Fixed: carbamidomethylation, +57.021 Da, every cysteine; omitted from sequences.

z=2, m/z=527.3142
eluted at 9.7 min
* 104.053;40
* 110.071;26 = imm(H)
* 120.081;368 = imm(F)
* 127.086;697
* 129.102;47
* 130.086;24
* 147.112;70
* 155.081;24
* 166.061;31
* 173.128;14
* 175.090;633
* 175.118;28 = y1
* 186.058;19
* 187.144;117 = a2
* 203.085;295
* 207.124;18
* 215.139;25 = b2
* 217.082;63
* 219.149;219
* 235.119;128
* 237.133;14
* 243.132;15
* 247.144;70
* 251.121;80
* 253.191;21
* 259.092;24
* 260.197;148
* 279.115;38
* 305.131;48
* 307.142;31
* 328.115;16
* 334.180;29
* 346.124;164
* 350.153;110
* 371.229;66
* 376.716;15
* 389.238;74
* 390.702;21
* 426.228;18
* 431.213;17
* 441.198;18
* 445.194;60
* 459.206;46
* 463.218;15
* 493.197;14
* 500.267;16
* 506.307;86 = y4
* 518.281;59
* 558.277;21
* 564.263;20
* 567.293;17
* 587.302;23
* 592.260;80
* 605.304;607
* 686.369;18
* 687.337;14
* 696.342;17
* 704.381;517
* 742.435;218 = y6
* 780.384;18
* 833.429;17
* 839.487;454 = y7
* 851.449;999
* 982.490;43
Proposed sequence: TLPHVLAFR
Confidence: very likely, 90%
Also possible: -
Elemental formula: C50H80N14O11 | Calculated mass: 1052.6131 Da | Backbone bonds with an ion: 4 of 8 | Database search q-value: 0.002 | Precursor neutral mass: 1052.614 Da

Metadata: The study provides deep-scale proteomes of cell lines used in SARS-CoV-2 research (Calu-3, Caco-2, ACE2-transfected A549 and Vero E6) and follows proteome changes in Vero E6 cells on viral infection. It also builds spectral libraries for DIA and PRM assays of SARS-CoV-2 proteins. The digesting enzyme was trypsin. Mass spectrometer: Orbitrap Fusion Lumos.